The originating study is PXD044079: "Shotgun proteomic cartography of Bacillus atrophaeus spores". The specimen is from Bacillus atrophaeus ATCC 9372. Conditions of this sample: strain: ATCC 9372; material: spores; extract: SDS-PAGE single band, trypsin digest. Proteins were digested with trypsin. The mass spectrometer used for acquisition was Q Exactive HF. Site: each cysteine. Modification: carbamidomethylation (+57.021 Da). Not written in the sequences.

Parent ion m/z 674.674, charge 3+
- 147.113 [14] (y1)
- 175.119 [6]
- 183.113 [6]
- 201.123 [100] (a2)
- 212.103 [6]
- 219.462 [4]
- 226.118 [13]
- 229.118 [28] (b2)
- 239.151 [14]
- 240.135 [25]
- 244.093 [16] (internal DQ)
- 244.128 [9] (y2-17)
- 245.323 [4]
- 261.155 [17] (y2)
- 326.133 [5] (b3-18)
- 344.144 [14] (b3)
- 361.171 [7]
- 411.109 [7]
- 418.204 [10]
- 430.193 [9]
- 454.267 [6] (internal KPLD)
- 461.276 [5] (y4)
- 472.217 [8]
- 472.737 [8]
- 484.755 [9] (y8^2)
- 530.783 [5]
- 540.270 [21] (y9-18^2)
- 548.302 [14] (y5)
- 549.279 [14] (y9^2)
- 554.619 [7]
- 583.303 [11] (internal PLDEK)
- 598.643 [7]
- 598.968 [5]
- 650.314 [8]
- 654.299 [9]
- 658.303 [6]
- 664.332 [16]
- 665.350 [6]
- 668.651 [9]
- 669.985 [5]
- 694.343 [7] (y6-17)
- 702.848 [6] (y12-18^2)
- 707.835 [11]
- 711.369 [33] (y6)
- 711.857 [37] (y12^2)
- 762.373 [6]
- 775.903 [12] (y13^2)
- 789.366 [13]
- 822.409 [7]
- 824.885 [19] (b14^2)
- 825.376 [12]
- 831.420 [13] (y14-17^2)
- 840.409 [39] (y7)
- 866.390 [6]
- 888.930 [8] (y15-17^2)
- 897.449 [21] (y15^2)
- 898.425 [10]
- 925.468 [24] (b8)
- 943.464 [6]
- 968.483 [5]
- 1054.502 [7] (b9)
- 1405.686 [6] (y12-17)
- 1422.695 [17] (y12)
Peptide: DLDQKPLDEKEYSSLNK (prob. 99%)
Mods: none
Chemical formula: C87H140N22O33
Theoretical neutral mass: 2020.9953 Da
Explained intensity: 65%
Source protein: Spore membrane component (BATR1942_09340, A0ABM5LYI6)
Position in protein: 118-134
Taxon: Bacillus atrophaeus
Neutral mass: 2021.000 Da